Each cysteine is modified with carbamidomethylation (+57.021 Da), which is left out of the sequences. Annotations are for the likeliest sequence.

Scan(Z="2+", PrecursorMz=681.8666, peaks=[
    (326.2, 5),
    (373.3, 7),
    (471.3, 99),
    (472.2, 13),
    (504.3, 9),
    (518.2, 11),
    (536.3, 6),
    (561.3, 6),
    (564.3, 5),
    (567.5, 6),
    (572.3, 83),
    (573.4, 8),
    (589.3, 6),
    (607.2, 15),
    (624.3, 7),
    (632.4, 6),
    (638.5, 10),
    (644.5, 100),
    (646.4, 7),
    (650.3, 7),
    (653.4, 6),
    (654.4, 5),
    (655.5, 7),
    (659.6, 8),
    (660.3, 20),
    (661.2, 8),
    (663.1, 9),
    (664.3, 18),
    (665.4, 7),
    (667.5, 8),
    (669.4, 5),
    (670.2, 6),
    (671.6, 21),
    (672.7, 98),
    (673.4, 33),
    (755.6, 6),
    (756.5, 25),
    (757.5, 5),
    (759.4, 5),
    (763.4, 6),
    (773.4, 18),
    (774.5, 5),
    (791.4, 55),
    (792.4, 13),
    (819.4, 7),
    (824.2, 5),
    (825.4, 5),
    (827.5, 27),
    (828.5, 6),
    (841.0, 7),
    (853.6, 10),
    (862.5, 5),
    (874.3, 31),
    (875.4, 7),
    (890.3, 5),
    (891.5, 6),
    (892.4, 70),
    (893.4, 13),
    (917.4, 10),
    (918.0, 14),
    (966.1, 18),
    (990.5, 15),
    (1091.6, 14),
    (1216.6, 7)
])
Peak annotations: 471.3 -> y4+; 572.3 -> y5+ +T; 756.5 -> y7+ +AL; 827.5 -> y8+ +A; 990.5 -> y9+ +Y; 1091.6 -> y10+ +T; 624.3 -> y12++ +GV; 373.3 -> b4+; 536.3 -> b5+ +Y; 607.2 -> b6+ +A; 791.4 -> b8+ +AL; 892.4 -> b9+ +T; 1216.6 -> b12+ +PNL; 667.5 -> y6-H2O+; 518.2 -> b5-H2O+; 589.3 -> b6-H2O+; 660.3 -> b7-H2O+; 773.4 -> b8-H2O+; 874.3 -> b9-H2O+; 650.3 -> a7+; 763.4 -> a8+; 672.7 -> precursor-H2O++; 472.2 -> y4+ M+1; 573.4 -> y5+ M+1; 661.2 -> b7-H2O+ M+1; 757.5 -> y7+ M+1; 774.5 -> b8-H2O+ M+1; 792.4 -> b8+ M+1; 828.5 -> y8+ M+1; 875.4 -> b9-H2O+ M+1; 893.4 -> b9+ M+1
Match: DGVTYAALTPNLK, probability 99%
Mods: none; Calculated monoisotopic mass: 1361.7191 Da; Intensity explained: 65%; Residues whose order the peaks leave open: G2-V3, A7-L8, P10-L12

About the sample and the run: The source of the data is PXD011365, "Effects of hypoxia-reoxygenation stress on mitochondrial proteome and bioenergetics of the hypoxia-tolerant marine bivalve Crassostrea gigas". The sample is from Magallana gigas. Experimental condition: material: gill mitochondria; extract: phosphoprotein-enriched mitochondrial proteins. Enzymatic digestion was performed using trypsin. Fragment masses are of low resolution, good to about 0.5 m/z.